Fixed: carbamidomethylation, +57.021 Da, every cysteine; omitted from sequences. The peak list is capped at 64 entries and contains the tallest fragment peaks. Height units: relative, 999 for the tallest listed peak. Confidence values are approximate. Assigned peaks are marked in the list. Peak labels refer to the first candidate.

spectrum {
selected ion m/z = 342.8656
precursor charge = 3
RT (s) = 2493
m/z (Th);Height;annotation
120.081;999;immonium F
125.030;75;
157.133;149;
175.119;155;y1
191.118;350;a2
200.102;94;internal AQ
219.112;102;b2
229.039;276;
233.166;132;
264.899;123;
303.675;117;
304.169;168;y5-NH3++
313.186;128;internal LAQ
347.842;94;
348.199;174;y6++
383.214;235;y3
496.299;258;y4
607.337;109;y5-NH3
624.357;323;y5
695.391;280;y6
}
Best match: AFLAQIHAR, near certain, 99%
Mods: none
Chemical formula: C47H75N15O11
Theoretical neutral mass: 1025.5770 Da
Mass error: -2.0 ppm
Bond coverage: 6 of 8
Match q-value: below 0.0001
Organism: Homo sapiens
Precursor neutral mass: 1025.575 Da
Stretches of unproven order: A1-F2, H7-A8

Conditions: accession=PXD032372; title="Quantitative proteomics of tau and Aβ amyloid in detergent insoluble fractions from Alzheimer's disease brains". The sample was prepared from Homo sapiens. Sample conditions: material: frontal cortex; clinical group: Alzheimer's disease. The proteins underwent trypsin digestion. Fragmentation by HCD; spectra measured on Orbitrap Eclipse.